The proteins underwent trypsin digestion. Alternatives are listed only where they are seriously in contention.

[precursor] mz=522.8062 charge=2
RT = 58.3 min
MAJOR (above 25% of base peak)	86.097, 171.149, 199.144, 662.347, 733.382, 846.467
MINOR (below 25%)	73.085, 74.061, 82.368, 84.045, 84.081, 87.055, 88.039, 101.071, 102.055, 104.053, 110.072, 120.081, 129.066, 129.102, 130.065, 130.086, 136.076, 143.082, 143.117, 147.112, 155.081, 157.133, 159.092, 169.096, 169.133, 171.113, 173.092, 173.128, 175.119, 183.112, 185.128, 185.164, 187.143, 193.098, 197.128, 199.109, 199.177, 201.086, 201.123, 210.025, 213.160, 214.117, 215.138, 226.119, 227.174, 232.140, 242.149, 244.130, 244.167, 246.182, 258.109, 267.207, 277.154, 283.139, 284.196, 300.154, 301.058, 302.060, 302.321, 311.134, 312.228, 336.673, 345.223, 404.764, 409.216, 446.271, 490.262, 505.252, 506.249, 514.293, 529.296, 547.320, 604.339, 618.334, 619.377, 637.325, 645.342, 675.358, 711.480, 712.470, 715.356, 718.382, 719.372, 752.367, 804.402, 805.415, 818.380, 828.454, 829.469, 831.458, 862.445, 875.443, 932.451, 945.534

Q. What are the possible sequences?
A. VVIADTTIGR (99%)

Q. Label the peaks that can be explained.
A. 175.119 = y_1 +R, 232.140 = y_2 +G, 345.223 = y_3 +I, 446.271 = y_4 +T, 547.320 = y_5 +T, 662.347 = y_6 +D, 733.382 = y_7 +A, 846.467 = y_8 +I, 945.534 = y_9 +V, 199.144 = b_2 +VV, 312.228 = b_3 +I, 828.454 = y_8-H2O, 171.149 = a_2, 514.293 = p-NH3++, 157.133 = int. IA-CO, 185.128 = int. IA, 185.164 = int. VI-CO, 187.143 = int. TI-CO, 197.128 = int. TI-H2O, 213.160 = int. VI, 215.138 = int. TI, 284.196 = int. VIA, 300.154 = int. IAD, 74.061 = immonium T, 86.097 = immonium L/I, 88.039 = immonium D
Another precursor seems to contribute: LGAEGIGLC(cam)R, 2+, precursor 523.28. Ions: 171.113 = b_2, 242.149 = b_3, 505.252 = y_4, 618.334 = y_5, 675.358 = y_6, 804.402 = y_7, 875.443 = y_8